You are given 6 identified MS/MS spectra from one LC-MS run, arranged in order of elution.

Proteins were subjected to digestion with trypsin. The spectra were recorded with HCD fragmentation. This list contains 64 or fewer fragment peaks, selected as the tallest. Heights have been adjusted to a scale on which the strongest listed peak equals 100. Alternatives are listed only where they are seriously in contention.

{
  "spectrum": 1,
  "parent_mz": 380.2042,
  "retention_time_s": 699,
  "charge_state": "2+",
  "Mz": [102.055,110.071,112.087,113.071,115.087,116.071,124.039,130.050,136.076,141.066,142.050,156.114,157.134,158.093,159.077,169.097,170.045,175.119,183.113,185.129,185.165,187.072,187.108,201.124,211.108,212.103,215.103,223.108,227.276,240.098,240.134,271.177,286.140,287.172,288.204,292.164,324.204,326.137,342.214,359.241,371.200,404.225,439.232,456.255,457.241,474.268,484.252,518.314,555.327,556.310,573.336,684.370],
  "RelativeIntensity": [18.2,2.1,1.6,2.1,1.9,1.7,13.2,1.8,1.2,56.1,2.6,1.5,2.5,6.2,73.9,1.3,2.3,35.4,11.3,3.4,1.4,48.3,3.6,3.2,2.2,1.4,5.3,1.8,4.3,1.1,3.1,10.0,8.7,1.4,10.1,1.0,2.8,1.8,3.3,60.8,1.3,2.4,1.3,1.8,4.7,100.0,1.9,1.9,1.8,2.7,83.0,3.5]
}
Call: GEVDALR (prob. 0.98)
Error: +2.1 ppm; Cleavages seen: 5 of 6; Precursor neutral mass: 758.394 Da
Annotated peaks:
102.055 Imm-E
112.087 Imm-R-NH3
157.134 internal AL-CO
158.093 y1-NH3
159.077 a2
175.119 y1
185.129 internal AL
187.072 b2
187.108 internal VD-CO
215.103 internal VD
271.177 y2-NH3
286.140 b3
287.172 y5 2+
288.204 y2
342.214 y3-NH3
359.241 y3
371.200 precursor-H2O 2+
456.255 y4-H2O
457.241 y4-NH3
474.268 y4
555.327 y5-H2O
556.310 y5-NH3
573.336 y5
684.370 y6-H2O

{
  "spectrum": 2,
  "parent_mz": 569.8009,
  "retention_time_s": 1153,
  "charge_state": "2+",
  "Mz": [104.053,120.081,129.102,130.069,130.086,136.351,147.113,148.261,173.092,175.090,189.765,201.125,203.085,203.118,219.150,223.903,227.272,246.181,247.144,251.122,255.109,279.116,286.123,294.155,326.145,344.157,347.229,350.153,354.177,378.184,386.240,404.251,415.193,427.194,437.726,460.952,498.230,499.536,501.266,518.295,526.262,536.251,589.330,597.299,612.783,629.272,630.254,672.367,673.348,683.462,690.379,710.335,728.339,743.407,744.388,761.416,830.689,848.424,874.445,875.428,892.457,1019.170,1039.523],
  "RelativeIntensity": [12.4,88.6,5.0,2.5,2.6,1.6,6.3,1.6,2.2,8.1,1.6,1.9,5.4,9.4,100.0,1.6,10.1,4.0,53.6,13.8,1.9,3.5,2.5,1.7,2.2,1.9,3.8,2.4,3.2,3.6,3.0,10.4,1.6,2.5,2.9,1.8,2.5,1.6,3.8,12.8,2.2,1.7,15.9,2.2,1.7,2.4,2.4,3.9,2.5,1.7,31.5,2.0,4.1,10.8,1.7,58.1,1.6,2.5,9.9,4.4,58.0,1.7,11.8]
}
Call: VFMATANGTVK (prob. 0.99)
Error: +1.8 ppm; Cleavages seen: 10 of 10; Precursor neutral mass: 1137.587 Da
Annotated peaks:
104.053 Imm-M
120.081 Imm-F
129.102 y1-H2O
130.086 y1-NH3
147.113 y1
173.092 internal AT
175.090 internal MA-CO
201.125 internal TV
203.085 internal MA
219.150 a2
246.181 y2
247.144 b2
251.122 internal FM-CO
279.116 internal FM
344.157 internal TANG
347.229 y3
350.153 internal FMA
378.184 b3
386.240 y4-H2O
404.251 y4
437.726 y9-H2O 2+
501.266 y5-NH3
518.295 y5
589.330 y6
672.367 y7-H2O
673.348 y7-NH3
690.379 y7
743.407 y8-H2O
744.388 y8-NH3
761.416 y8
874.445 y9-H2O
875.428 y9-NH3
892.457 y9
1039.523 y10

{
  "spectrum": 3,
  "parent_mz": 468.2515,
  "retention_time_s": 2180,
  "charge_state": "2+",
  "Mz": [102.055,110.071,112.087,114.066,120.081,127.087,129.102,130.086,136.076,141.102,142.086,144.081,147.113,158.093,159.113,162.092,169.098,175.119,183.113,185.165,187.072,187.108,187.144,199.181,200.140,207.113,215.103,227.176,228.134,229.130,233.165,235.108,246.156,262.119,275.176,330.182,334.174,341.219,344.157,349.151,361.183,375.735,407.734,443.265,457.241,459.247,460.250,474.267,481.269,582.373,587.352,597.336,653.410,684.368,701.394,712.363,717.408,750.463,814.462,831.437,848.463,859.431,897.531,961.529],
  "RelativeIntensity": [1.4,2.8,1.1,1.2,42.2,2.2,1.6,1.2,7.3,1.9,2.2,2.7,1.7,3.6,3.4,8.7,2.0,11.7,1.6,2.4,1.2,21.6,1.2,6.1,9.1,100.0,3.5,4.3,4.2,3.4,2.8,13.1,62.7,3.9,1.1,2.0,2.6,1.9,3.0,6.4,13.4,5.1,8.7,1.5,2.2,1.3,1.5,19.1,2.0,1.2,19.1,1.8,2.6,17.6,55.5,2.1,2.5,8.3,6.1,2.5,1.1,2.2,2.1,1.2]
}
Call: SFNLEAVR (prob. 0.95)
Error: +1.3 ppm; Cleavages seen: 5 of 7; Precursor neutral mass: 934.488 Da
Annotated peaks:
102.055 Imm-E
112.087 Imm-R-NH3
120.081 Imm-F
158.093 y1-NH3
175.119 y1
200.140 internal NL-CO
207.113 a2
228.134 internal NL
235.108 b2
262.119 internal FN
349.151 b3
457.241 y4-NH3
459.247 precursor-H2O 2+
474.267 y4
587.352 y5
684.368 y6-NH3
701.394 y6
831.437 y7-NH3
848.463 y7

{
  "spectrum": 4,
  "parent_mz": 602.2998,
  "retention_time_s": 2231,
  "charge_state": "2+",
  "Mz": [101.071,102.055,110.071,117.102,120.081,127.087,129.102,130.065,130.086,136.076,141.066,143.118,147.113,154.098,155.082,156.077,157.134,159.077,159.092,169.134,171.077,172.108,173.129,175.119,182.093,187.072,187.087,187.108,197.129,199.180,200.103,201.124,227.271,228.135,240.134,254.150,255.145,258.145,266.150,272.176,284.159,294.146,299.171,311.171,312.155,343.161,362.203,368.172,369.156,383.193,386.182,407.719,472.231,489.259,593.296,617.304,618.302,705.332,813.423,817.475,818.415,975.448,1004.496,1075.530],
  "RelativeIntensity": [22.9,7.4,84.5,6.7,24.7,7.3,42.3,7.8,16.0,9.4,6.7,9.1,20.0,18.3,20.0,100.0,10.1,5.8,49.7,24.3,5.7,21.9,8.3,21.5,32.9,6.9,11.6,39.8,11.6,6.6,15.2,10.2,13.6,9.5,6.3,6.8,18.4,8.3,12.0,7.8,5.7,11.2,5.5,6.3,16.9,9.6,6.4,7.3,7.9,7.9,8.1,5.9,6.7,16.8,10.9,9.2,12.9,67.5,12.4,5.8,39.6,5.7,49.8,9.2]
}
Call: QAWISEWQR (prob. 0.99)
Error: +1.5 ppm; Cleavages seen: 7 of 8; Precursor neutral mass: 1202.585 Da
Annotated peaks:
101.071 a1
102.055 Imm-E
159.092 Imm-W
172.108 a2
175.119 y1
182.093 b2-H2O
200.103 b2
368.172 b3-H2O
369.156 b3-NH3
386.182 b3
472.231 y3-NH3
489.259 y3
593.296 precursor-H2O 2+
618.302 y4
705.332 y5
818.415 y6
1004.496 y7
1075.530 y8

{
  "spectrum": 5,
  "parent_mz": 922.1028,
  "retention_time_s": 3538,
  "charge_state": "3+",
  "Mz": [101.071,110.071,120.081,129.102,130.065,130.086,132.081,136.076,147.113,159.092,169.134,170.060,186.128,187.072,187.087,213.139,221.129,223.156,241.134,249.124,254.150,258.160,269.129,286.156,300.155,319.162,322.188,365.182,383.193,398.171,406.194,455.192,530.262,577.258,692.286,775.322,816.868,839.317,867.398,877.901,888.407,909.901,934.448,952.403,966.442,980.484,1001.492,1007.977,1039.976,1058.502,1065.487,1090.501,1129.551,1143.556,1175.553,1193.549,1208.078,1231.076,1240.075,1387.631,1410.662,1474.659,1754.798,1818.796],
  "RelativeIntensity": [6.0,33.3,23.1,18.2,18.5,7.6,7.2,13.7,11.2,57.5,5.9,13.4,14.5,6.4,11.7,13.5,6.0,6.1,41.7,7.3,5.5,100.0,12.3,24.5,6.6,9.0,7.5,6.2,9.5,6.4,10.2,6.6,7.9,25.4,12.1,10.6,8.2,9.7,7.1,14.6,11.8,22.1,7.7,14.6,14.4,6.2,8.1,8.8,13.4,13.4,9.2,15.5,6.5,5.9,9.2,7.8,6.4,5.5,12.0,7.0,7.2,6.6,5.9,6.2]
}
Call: WVEGLTFLGESASGHQILM[Oxidation]DGNSGDK (prob. 0.99)
Error: +2.0 ppm; Cleavages seen: 18 of 25; Precursor neutral mass: 2763.287 Da
Annotated peaks:
101.071 Imm-Q
110.071 Imm-H
120.081 Imm-F
129.102 y1-H2O
130.086 y1-NH3
147.113 y1
159.092 Imm-W
187.072 internal EG
221.129 internal TF-CO
249.124 internal TF
258.160 a2
286.156 b2
300.155 internal EGL
319.162 y3
406.194 y4
577.258 y6
692.286 y7
775.322 y8-CH4SO
816.868 y16 2+
839.317 y8
877.901 y18-CH4SO 2+
888.407 y9-CH4SO
909.901 y18 2+
934.448 y19-CH4SO 2+
952.403 y9
966.442 y19 2+
1001.492 y10-CH4SO
1007.977 y20-CH4SO 2+
1039.976 y20 2+
1058.502 y21-CH4SO 2+
1065.487 y10
1090.501 y21 2+
1129.551 y11-CH4SO
1143.556 y23-CH4SO 2+
1175.553 y23 2+
1193.549 y11
1208.078 y24-CH4SO 2+
1231.076 y24-H2O 2+
1240.075 y24 2+
1387.631 y13
1410.662 y14-CH4SO
1474.659 y14
1754.798 y18-CH4SO
1818.796 y18

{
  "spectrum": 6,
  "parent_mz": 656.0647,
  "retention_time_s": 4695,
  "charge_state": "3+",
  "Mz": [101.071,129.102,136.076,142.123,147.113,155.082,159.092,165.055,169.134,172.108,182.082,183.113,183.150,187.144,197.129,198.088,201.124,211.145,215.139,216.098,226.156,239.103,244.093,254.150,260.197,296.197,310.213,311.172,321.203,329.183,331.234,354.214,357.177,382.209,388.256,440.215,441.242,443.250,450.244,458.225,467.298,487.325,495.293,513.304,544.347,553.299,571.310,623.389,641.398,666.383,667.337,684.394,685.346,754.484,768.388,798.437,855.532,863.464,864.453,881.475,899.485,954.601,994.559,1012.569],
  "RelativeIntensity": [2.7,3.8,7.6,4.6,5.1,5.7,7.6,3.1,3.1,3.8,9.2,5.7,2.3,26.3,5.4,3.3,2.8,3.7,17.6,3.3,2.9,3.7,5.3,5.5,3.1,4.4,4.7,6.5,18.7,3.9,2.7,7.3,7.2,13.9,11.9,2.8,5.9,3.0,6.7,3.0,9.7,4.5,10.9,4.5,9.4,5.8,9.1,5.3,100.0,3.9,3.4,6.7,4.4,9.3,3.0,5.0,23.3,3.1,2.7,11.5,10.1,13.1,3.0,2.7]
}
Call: LTLDQINTLVTLPGVGALK (prob. 0.90)
Error: +10.8 ppm; Cleavages seen: 16 of 18; Precursor neutral mass: 1965.172 Da
Annotated peaks:
101.071 Imm-Q
129.102 y1-H2O
147.113 y1
155.082 internal PG
183.113 internal VT-H2O
183.150 internal LP-CO
187.144 a2
197.129 b2-H2O
198.088 internal NT-H2O
201.124 internal VT
211.145 internal LP
215.139 b2
216.098 internal NT
244.093 internal DQ
254.150 internal PGV
260.197 y2
310.213 b3-H2O
311.172 internal PGVG
321.203 y7 2+
329.183 internal INT
331.234 y3
357.177 internal LDQ
382.209 internal PGVGA
388.256 y4
443.250 b4
458.225 internal TLDQ
487.325 y5
495.293 internal PGVGAL
544.347 y6
553.299 b5-H2O
571.310 b5
641.398 y7
666.383 b6-H2O
684.394 b6
754.484 y8
798.437 b7
855.532 y9
881.475 b8-H2O
899.485 b8
954.601 y10
994.559 b9-H2O
1012.569 b9